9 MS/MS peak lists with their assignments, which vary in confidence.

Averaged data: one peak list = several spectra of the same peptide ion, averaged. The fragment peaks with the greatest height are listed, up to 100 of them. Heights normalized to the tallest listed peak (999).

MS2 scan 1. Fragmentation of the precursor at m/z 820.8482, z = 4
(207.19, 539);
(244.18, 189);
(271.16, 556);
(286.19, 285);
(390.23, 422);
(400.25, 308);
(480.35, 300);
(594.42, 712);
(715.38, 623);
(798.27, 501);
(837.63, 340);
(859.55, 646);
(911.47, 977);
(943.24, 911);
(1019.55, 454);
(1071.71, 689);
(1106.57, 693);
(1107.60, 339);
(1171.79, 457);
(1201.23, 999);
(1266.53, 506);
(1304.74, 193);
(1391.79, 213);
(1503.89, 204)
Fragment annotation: 480.35 [y4], 594.42 [y5 +N], 859.55 [y8 +GAH], 1019.55 [y9 +C(cam)], 1106.57 [y10 +S], 1266.53 [y11 +C(cam)], 715.38 [y12²⁺ +Y], 943.24 [y16²⁺], 1171.79 [y20²⁺], 244.18 [y2-H2O], 271.16 [b4-H2O], 911.47 [y25³⁺ or a12], 1107.60 [y10 13C]
Call: GGSSFGGGFGAGSDVRPGDWYC(cam)SC(cam)GAHNFASR - 0.90

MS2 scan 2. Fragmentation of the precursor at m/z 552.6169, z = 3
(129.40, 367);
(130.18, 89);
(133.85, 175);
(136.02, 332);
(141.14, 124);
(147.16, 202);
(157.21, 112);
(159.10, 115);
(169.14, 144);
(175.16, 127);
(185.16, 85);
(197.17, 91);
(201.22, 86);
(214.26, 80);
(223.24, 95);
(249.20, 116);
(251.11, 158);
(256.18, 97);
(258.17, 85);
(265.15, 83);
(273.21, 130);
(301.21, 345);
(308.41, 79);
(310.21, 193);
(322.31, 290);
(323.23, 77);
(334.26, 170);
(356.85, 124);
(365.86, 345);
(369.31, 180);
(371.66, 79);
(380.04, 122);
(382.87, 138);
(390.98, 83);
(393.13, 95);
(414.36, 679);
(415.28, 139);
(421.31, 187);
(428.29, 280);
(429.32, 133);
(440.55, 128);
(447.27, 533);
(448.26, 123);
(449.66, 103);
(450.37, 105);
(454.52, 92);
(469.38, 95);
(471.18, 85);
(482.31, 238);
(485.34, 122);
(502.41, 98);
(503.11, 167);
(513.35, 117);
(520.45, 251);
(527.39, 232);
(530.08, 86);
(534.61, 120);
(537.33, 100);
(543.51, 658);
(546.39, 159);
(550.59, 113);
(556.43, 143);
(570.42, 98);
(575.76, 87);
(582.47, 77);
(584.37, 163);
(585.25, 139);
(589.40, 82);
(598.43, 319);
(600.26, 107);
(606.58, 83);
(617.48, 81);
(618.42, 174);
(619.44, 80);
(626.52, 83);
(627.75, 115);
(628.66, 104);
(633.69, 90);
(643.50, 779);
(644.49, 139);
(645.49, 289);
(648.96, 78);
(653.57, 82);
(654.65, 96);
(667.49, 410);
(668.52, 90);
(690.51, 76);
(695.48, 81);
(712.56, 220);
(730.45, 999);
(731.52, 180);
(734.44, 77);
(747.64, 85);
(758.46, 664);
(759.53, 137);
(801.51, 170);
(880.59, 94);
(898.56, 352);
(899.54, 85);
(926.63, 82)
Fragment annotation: 147.16 [y1 +K], 310.21 [y2 +Y], 447.27 [y3 +H], 546.39 [y4 +V], 643.50 [y5 +P], 730.45 [y6 +S], 365.86 [y6²⁺], 801.51 [y7 +A], 898.56 [y8 +P], 530.08 [y9²⁺ +C(cam)], 690.51 [y12²⁺ +HLA], 414.36 [b3 +IYH], 527.39 [b4 +L], 598.43 [b5 +A], 758.46 [b6 +C(cam)], 428.29 [b7²⁺ +P], 926.63 [b8 +A], 249.20 [a2], 136.02 [Y immonium], 415.28 [b3 13C], 448.26 [y3 13C], 644.49 [y5 13C], 731.52 [y6 13C], 759.53 [b6 13C], 899.54 [y8 13C]
Call: IYHLAC(cam)PASPVHYK - 0.99

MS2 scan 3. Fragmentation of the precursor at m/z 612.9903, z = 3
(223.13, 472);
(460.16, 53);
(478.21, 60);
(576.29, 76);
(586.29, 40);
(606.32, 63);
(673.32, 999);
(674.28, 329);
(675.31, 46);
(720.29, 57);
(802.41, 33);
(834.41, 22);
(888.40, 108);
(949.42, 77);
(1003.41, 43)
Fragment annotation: 576.29 [y5], 673.32 [y6 +P], 888.40 [y8 +SK], 1003.41 [y9 +D], 606.32 [b5], 720.29 [b6 +N], 834.41 [b7 +N], 949.42 [b8 +D], 460.16 [y4-NH3], 223.13 [a2], 674.28 [y6 13C]
Call: HIILENNDSKPVTNSR - 0.90

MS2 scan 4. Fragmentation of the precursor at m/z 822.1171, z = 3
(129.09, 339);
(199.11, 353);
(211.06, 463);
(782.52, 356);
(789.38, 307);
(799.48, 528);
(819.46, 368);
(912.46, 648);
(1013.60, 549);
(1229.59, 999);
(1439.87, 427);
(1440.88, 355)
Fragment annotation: 799.48 [y7], 912.46 [y8 +L], 1013.60 [y9 +T], 1229.59 [y11 +SE], 1439.87 [y13 +PL], 129.09 [y1-H2O], 789.38 [b8-H2O], 1440.88 [y13 13C]
Call: ISGFTLSTAM(ox)PLSETLQLLQLGK - 0.60

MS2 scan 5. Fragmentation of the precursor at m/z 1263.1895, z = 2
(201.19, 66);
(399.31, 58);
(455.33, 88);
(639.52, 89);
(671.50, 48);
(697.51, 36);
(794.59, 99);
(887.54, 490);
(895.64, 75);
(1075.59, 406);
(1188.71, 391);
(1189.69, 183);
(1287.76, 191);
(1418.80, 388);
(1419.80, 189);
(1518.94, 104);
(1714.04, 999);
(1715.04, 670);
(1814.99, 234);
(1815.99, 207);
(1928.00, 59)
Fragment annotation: 887.54 [y8], 1075.59 [y10 +ST], 1188.71 [y11 +L], 1287.76 [y12 +V], 1418.80 [y13 +M], 1714.04 [y16 +PVV], 1814.99 [y17 +T], 1928.00 [y18 +I], 794.59 [b7-H2O], 1189.69 [y11 13C], 1419.80 [y13 13C], 1715.04 [y16 13C], 1815.99 [y17 13C]
Call: ILLEEITPVVMVLSTPLAEAAC(cam)R - 0.90

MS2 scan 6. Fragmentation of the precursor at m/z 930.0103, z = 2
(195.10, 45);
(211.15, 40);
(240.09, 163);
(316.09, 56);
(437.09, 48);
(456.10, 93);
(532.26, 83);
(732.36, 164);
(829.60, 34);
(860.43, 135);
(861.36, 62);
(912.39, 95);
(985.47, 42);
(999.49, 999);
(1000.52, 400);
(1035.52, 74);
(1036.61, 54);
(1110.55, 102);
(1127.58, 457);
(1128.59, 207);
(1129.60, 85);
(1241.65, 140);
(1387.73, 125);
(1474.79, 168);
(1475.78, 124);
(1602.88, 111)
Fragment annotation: 532.26 [y5], 999.49 [y10], 1127.58 [y11 +Q], 1387.73 [y13 +FI], 1474.79 [y14 +S], 1602.88 [y15 +Q], 732.36 [b6], 860.43 [b7 +Q], 316.09 [y3-NH3], 1110.55 [y11-NH3], 240.09 [b2-NH3], 861.36 [b7 13C], 1000.52 [y10 13C], 1128.59 [y11 13C], 1475.78 [y14 13C]
Call: KQQSFIQPSLVAQAASR - 0.90

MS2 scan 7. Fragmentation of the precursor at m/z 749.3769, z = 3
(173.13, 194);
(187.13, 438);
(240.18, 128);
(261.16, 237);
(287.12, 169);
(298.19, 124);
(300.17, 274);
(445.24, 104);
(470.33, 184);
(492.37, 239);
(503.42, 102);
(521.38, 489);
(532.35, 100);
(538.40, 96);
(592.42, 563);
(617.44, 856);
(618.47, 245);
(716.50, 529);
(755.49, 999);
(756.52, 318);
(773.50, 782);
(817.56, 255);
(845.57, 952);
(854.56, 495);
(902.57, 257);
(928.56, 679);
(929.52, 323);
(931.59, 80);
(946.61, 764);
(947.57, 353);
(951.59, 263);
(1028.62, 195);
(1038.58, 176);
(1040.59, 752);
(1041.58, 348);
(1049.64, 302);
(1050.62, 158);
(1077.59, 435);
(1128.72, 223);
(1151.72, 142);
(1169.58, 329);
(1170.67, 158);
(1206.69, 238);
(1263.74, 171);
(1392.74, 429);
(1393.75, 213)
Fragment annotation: 521.38 [y4], 261.16 [y4²⁺], 592.42 [y5 +A], 755.49 [y6 +Y], 854.56 [y7 +V], 492.37 [y8²⁺ +E], 1040.59 [y9 +G], 1169.58 [y10 +E], 617.44 [b5], 716.50 [b6 +V], 845.57 [b7 +E], 946.61 [b8 +T], 1077.59 [b9 +M], 1206.69 [b10 +E], 1263.74 [b11 +G], 1392.74 [b12 +E], 503.42 [y4-H2O], 287.12 [b2-NH3], 928.56 [b8-H2O], 817.56 [a7], 618.47 [b5 13C], 756.52 [y6 13C], 929.52 [b8-H2O 13C], 947.57 [b8 13C], 1041.58 [y9 13C], 1170.67 [y10 13C], 1393.75 [b12 13C]
Call: FRVVDVETMEGEVYAVFQK - 0.99

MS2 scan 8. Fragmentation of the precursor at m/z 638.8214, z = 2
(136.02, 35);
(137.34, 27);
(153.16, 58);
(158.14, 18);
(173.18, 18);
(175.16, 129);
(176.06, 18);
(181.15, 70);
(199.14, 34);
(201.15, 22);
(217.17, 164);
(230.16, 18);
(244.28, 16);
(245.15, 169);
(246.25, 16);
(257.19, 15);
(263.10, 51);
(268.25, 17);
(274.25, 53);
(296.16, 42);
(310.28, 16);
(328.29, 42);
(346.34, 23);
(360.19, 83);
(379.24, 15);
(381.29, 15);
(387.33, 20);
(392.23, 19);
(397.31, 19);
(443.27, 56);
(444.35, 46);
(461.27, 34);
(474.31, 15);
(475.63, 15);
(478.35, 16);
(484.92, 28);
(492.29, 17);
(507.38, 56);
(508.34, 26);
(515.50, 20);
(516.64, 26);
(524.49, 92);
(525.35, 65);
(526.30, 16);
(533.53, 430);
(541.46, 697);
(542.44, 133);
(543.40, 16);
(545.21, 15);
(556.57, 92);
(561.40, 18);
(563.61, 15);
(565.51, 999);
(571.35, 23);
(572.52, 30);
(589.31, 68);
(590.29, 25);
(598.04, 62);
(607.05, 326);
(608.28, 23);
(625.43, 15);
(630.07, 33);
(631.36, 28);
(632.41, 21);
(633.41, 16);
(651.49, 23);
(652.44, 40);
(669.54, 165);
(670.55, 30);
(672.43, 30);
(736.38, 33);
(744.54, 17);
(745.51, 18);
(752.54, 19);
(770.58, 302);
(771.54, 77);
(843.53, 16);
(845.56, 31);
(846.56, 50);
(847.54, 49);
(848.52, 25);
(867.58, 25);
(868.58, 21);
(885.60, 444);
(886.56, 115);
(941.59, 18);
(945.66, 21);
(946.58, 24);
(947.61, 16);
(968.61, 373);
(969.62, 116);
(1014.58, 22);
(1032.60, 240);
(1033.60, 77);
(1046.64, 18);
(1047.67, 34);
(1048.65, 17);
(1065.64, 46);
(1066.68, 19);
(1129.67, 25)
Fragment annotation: 175.16 [y1 +R], 274.25 [y2 +V], 444.35 [y4 +GL], 541.46 [y5 +P], 669.54 [y6 +Q], 770.58 [y7 +T], 885.60 [y8 +D], 1032.60 [y9 +M(ox)], 1129.67 [y10 +P], 565.51 [y10²⁺], 245.15 [b2 +FP], 507.38 [b4 +M(ox)D], 736.38 [b6 +TQ], 524.49 [y5-NH3], 651.49 [y6-H2O], 652.44 [y6-NH3], 867.58 [y8-H2O], 1014.58 [y9-H2O], 556.57 [y10-H2O²⁺], 217.17 [a2], 542.44 [y5 13C], 670.55 [y6 13C], 771.54 [y7 13C], 886.56 [y8 13C], 1033.60 [y9 13C]
Call: FPM(ox)DTQPGLVR - 0.99

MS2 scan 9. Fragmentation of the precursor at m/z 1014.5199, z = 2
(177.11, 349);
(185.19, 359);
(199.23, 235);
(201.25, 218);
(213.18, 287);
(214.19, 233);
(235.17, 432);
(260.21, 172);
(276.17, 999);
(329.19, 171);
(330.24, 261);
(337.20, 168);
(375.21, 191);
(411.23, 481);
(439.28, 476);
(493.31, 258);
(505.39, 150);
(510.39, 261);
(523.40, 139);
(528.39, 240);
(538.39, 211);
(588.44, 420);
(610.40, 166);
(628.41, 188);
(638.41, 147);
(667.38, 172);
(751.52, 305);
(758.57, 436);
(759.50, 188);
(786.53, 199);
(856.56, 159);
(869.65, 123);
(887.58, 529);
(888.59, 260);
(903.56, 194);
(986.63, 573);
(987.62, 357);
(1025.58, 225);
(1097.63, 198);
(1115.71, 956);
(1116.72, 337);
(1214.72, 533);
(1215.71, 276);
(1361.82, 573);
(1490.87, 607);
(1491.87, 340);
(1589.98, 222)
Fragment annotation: 260.21 [y2 +IK], 588.44 [y5 +QEA], 758.57 [y7 +AV], 887.58 [y8 +E], 986.63 [y9 +V], 1115.71 [y10 +E], 1214.72 [y11 +V], 1361.82 [y12 +F], 1490.87 [y13 +E], 1589.98 [y14 +V], 276.17 [b3 +GFA], 439.28 [b4 +Y], 538.39 [b5 +V], 667.38 [b6 +E], 869.65 [y8-H2O], 1097.63 [y10-H2O], 903.56 [y16-H2O²⁺], 1025.58 [b9-NH3], 177.11 [a2], 510.39 [a5], 786.53 [a7 or y14-H2O²⁺], 759.50 [y7 13C], 888.59 [y8 13C], 987.62 [y9 13C], 1116.72 [y10 13C], 1215.71 [y11 13C], 1491.87 [y13 13C]
Call: GFAYVEFVEVEAVQEAIK - 0.99

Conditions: The sample originates from Zea mays. Precursors were fragmented using HCD. Fragments were measured at unit resolution, so match them within 0.5 m/z.